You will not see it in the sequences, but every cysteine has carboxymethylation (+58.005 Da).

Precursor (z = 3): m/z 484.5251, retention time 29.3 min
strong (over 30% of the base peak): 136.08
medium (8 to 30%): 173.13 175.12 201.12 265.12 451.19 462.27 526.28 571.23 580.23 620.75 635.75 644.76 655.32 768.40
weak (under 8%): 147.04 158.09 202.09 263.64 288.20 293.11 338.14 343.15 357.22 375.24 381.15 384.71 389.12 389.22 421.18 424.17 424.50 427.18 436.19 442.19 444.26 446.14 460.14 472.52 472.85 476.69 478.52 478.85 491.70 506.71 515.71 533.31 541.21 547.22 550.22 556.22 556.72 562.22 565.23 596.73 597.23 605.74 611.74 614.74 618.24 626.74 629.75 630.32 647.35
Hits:
  YEEESENASSLR with a calcium ion in place of two protons (+37.947 Da); the site is not settled 90%
From protein: Paramyosin (MEDL_24660, A0A8S3RM96) | Organism: Mytilus edulis | Measured neutral mass: 1450.553 Da
Marked peaks: y1+ = 175.12; y2+ = 288.20; y3+ = 375.24; y4+ = 462.27; y5+ = 533.31; y6+ = 647.35; y8++ = 451.19; y9++ = 515.71; y10++ = 580.23; y11++ = 644.76; b2+ = 293.11; y1-NH3+ = 158.09; y3-H2O+ = 357.22; y4-H2O+ = 444.26; y6-NH3+ = 630.32; y8-H2O++ = 442.19; y9-H2O++ = 506.71; y10-H2O++ = 571.23; y11-H2O++ = 635.75; a2+ = 265.12; prec-H2O+++ = 478.52; prec-NH3+++ = 478.85; internal SL-CO = 173.13; internal SL = 201.12; imm Y = 136.08

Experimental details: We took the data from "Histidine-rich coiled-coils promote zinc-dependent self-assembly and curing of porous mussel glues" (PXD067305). Source organism: Mytilus edulis. The peptides come from proteins digested with trypsin. Instrument: Orbitrap Fusion.